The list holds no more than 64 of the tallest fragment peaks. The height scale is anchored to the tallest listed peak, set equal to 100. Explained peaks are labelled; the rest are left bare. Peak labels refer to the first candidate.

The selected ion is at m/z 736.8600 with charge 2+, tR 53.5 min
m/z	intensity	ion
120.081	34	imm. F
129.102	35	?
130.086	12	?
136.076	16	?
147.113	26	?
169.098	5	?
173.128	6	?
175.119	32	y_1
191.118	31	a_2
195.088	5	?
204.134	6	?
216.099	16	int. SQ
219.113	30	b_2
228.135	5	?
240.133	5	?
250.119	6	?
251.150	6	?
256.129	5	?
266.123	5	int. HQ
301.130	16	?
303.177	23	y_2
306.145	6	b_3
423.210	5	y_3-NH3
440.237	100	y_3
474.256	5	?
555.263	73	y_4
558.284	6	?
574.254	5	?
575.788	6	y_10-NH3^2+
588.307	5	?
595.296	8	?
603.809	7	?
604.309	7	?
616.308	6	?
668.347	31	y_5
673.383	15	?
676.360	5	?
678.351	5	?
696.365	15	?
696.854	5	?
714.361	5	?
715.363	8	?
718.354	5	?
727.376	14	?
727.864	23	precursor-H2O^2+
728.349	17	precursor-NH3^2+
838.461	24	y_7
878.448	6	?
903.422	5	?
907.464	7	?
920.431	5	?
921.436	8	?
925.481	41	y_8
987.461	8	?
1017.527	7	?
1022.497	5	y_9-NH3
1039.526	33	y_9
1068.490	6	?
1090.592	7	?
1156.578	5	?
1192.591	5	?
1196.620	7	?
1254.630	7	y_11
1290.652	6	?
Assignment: AFSQNSGLIN[+0.9840]HQR
Posterior probability: 0.99
PTMs: deamidation on N10; Chemical formula: C62H97N21O21; Calculated mass: 1471.7168 Da; Intensity explained: 60%; Cleavages seen: 10 of 12; Species: Homo sapiens; Precursor neutral mass: 1471.705 Da

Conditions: This one is from Homo sapiens. Sample details: run type: fraction series; strain: HEK293; material: cells; dose: 250 µg peptide; fraction: 06. The enzyme used for digestion was trypsin. Fragmentation was done with HCD.